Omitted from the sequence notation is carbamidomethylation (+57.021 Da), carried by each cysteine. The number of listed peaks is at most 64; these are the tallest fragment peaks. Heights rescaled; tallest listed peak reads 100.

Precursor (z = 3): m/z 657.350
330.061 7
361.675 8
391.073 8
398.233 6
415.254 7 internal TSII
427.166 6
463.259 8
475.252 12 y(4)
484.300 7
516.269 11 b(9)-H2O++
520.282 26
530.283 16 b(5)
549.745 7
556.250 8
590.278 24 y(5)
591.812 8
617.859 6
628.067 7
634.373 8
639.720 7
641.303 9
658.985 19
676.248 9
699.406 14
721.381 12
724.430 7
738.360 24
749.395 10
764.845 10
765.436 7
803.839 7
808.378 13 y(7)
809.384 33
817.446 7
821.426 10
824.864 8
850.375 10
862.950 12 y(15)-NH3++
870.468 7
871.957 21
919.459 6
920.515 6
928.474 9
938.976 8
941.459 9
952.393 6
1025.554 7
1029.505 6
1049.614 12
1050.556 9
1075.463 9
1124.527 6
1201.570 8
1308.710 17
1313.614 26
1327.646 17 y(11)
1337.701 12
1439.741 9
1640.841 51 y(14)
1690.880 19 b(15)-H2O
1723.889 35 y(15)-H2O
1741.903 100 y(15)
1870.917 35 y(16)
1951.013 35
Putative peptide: VETSIIKYDLAFDVNDK
Posterior probability: 90%
Could also be: nothing close
Mods: none
Chemical formula: C89H140N20O30
Calculated monoisotopic mass: 1969.0044 Da
Bonds covered: 8 of 16
Stretches of unproven order: S4-I5, K7-L10, A11-F12, V14-K17

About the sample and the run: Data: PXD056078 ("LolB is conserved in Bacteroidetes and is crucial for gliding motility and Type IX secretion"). Sample from Flavobacterium johnsoniae. The enzyme used for digestion was trypsin. Instrument used: timsTOF Pro.